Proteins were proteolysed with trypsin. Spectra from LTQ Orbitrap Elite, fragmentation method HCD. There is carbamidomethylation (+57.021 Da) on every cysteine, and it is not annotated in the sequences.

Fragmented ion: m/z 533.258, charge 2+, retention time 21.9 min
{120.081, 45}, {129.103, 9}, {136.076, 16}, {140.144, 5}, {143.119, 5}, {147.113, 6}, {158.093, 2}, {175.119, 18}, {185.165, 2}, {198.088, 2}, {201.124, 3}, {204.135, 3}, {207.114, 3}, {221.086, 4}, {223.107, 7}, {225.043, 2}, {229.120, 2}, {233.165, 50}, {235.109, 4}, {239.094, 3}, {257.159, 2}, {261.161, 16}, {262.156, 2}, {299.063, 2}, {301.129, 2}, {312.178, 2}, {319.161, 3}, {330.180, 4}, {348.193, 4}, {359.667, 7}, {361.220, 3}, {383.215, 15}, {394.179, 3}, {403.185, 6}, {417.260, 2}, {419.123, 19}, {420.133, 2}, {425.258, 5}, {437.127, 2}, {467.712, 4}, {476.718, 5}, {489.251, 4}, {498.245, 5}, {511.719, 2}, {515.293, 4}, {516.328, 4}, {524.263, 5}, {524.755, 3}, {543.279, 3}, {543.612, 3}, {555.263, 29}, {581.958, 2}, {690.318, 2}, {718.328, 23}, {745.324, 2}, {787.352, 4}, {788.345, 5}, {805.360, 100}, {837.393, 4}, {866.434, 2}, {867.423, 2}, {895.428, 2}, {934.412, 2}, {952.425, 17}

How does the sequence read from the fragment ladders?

The 2+ precursor at m/z 533.258 corresponds to a neutral mass of 1064.501 Da.

Starting from water plus a proton (19.018), the y series reads from the C-terminus:
y1 175.119: +156.101 = R
y2 312.178: +137.059 = H
y3 383.215: +71.037 = A
y4 498.245: +115.030 = D
y5 555.263: +57.018 = G
y6 718.328: +163.065 = Y
y7 805.360: +87.032 = S
y8 952.425: +147.065 = F
Subtract the last y ion from the whole peptide (MH+): 113.08 = L/I

b series, read from the N-terminus, beginning at a proton (1.007):
b2 261.161: +260.154 = a gap consistent with F + L/I
b3 348.193: +87.032 = S

The peptide in the match is LFSYGDAHR, at 1064.504 Da by calculation. The mass differences alone cannot distinguish L from I.

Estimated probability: 0.99
Labelled peaks: 120.081 [imm F] | 136.076 [imm Y] | 158.093 [y1-NH3] | 175.119 [y1] | 207.114 [internal FS-CO] | 233.165 [a2] | 235.109 [internal FS] | 261.161 [b2] | 312.178 [y2] | 330.180 [b3-H2O] | 348.193 [b3] | 359.667 [y6^2] | 383.215 [y3] | 394.179 [y7-H2O^2] | 403.185 [y7^2] | 467.712 [y8-H2O^2] | 476.718 [y8^2] | 498.245 [y4] | 555.263 [y5] | 718.328 [y6] | 787.352 [y7-H2O] | 805.360 [y7] | 934.412 [y8-H2O] | 952.425 [y8]